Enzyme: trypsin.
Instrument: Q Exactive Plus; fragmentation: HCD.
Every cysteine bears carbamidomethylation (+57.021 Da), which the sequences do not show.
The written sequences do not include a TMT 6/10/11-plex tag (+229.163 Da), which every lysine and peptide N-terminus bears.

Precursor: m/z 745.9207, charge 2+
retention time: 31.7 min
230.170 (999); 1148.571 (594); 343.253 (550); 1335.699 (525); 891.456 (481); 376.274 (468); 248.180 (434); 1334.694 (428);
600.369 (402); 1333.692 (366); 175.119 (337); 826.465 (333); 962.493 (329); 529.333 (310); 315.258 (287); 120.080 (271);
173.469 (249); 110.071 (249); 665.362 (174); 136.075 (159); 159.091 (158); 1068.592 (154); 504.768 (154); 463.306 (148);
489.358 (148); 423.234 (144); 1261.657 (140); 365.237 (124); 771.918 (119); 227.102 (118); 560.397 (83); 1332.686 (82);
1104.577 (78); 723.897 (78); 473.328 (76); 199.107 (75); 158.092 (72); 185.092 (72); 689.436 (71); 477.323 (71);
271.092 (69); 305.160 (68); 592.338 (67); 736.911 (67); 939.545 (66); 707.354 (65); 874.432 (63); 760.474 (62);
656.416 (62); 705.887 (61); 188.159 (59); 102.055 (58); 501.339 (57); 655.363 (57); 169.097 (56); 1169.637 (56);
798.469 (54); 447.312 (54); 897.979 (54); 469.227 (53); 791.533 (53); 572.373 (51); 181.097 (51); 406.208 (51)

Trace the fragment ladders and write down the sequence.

The precursor is at m/z 745.9207, its charge is 2+, and its neutral mass is 1489.827 Da.

Take water plus a proton (19.018) as the start and read the y series from the C-terminus:
y1 175.119: +156.101 = R
y3 423.234: +248.115 = possibly F + T
y5 665.362: +242.128 = possibly E + L/I
y7 891.456: +226.094 = possibly E + P
y8 962.493: +71.037 = A
y9 1148.571: +186.078 = W
Remaining mass between the last y ion and MH+: 342.26 = L/I with the terminal +229.16

Start at 1.007 (a proton) and follow the b series from the N-terminus:
b1 343.253: +342.246 = L/I with the terminal +229.16
b2 529.333: +186.080 = W
b3 600.369: +71.036 = A
b5 826.465: +226.096 = possibly E + P
b6 939.545: +113.080 = L/I
b7 1068.592: +129.047 = E
b8 1169.637: +101.045 = T
From the final b ion to the full peptide (MH+, water subtracted): 303.19 = possibly F + R

Between the cleavages of b 1169.637 and y 175.119, by the precursor mass: 147.09 = F

Reading, N- to C-terminus: LWA<226.096>LETFR (unresolved stretches are given as masses). Any L could be I.

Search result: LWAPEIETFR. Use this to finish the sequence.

- PE: calculated 226.095, observed 226.096
The whole peptide comes to 1489.813 Da, against 1489.827 measured.

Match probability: 0.90
Fragment matches: 102.055 imm. E; 120.080 imm. F; 158.092 y1-NH3; 159.091 imm. W; 169.097 internal AP; 175.119 y1; 199.107 internal PE-CO; 227.102 internal PE; 230.170 intact tag; 305.160 y2-NH3; 315.258 a1; 343.253 b1; 406.208 y3-NH3; 423.234 y3; 469.227 internal PEIE; 501.339 a2; 529.333 b2; 572.373 a3; 600.369 b3; 665.362 y5; 736.911 p-H2O 2+; 798.469 a5; 826.465 b5; 874.432 y7-NH3; 891.456 y7; 939.545 b6; 962.493 y8; 1068.592 b7; 1148.571 y9; 1169.637 b8